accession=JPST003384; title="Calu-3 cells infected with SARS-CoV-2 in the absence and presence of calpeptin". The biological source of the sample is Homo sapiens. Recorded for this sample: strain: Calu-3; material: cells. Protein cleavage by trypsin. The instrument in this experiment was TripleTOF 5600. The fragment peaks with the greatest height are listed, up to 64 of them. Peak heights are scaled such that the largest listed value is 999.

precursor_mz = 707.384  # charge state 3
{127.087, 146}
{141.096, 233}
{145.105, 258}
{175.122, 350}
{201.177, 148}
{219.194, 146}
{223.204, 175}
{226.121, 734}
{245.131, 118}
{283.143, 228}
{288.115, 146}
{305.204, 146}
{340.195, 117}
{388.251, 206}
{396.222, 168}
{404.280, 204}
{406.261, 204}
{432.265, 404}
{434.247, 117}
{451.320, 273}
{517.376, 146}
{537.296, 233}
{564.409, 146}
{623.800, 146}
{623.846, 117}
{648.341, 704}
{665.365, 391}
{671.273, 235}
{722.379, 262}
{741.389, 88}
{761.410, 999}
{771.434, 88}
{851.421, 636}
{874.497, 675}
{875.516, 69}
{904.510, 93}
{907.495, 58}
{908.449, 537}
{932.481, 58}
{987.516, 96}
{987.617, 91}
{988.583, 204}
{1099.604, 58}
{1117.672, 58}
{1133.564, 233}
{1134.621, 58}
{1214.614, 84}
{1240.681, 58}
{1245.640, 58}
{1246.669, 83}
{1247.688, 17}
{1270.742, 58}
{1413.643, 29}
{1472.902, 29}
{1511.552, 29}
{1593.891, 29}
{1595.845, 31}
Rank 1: (itraq8)-TMQGEGPQLLLSEAVSR 99%
Chemical formula: C83[13C]7H154N25[15N]O30S; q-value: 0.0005; Organism: Homo sapiens; Residues whose order the peaks leave open: P7-Q8, S12-S16
Fragment ions:
175.12 y1+
226.12 int PQ
396.22 int GPQL
406.26 b1+
537.30 b2+
648.34 y6+
665.37 b3+
722.38 b4+
761.41 y7+
851.42 b5+
874.50 y8+
908.45 b6+
1133.56 b8+